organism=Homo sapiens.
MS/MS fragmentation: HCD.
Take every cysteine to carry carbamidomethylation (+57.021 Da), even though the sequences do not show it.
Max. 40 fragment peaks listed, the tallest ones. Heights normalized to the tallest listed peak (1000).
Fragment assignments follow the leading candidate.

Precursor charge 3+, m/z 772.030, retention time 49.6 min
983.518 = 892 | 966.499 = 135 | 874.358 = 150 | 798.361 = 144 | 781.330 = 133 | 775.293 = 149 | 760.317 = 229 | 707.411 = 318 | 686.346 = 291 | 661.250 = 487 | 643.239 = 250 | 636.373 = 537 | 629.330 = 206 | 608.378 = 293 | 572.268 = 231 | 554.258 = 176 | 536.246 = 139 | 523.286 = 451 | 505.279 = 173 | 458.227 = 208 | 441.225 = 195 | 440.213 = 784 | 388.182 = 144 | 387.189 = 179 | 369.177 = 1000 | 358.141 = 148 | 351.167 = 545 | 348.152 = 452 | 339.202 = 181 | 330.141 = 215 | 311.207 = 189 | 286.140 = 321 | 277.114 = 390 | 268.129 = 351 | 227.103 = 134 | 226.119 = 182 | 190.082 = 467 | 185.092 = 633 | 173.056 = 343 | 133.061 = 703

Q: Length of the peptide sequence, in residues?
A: 24 amino acid residues.

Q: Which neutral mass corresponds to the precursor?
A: The neutral mass is 2313.068 Da, from (m/z − 1.00728) × 3.

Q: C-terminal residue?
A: N (asparagine).

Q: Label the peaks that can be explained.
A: 133.061 [y1] | 173.056 [y2-NH3] | 185.092 [b2] | 190.082 [y2] | 226.119 [int(GPA)] | 227.103 [int(PE)] | 268.129 [b3-H2O] | 277.114 [y3] | 286.140 [b3] | 330.141 [y4-H2O] | 339.202 [int(LGPA)] | 348.152 [y4] | 358.141 [int(PEM)] | 369.177 [b4-H2O] | 387.189 [b4] | 388.182 [int(TTAN)] | 440.213 [b5-H2O] | 458.227 [b5] | 523.286 [int(PSLGPA)] | 554.258 [b6-H2O] | 572.268 [b6] | 629.330 [y7] | 661.250 [int(PEMTSD)] | 686.346 [y8] | 781.330 [b8-NH3] | 798.361 [b8] | 966.499 [y11-NH3] | 983.518 [y11]

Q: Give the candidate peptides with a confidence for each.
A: (+42.01)-AATTANPEMTSDVPSLGPAIASGN (90%)

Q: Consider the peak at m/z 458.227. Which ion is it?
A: For m/z 458.227, the assignment is b5: the first 5 residues (AATTA), charge 1+.

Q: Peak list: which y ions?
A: y1, y2, y3, y4, y7, y8 and y11.

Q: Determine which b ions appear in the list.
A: b2, b3, b4, b5, b6 and b8.